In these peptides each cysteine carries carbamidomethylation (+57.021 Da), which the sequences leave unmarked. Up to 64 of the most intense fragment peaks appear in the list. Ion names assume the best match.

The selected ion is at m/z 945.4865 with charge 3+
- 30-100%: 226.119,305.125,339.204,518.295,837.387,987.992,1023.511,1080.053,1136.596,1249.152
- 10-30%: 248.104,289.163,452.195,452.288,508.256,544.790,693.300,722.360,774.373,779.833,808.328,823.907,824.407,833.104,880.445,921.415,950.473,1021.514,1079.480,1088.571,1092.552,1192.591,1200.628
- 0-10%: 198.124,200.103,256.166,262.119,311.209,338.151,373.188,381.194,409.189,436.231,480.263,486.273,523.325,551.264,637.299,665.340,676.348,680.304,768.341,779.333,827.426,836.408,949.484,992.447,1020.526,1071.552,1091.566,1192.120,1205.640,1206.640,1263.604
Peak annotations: 198.124: int(PQ-CO) | 226.119: int(PQ) | 338.151: b2 | 339.204: int(PQI) | 373.188: int(FPQ) | 452.288: int(PQIL) | 480.263: y8++ | 486.273: int(FPQI) | 518.295: y4 | 523.325: int(PQILA) | 544.790: y9++ | 676.348: b5 | 774.373: y13++ | 823.907: y14++ | 824.407: y14++ isotope | 833.104: y22+++ | 880.445: y15++ | 987.992: y17++ | 1023.511: y18++ | 1071.552: y9-NH3 | 1080.053: y19++ | 1088.571: y9 | 1092.552: b19-H2O++ | 1136.596: y20++ | 1192.120: y21-NH3++ | 1200.628: y21++ | 1249.152: y22++
ID: (+43.01)-FFPQILASQLVNTEDERVADELTR
Confidence: about even, 50%
Not ruled out: another sequence or form (about even, 50%)
Measured neutral mass: 2833.438 Da

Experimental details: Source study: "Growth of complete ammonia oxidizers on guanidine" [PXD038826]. Source species: Candidatus Nitrospira inopinata. The protease used was trypsin. The instrument in this experiment was Q Exactive HF; ions were fragmented by HCD.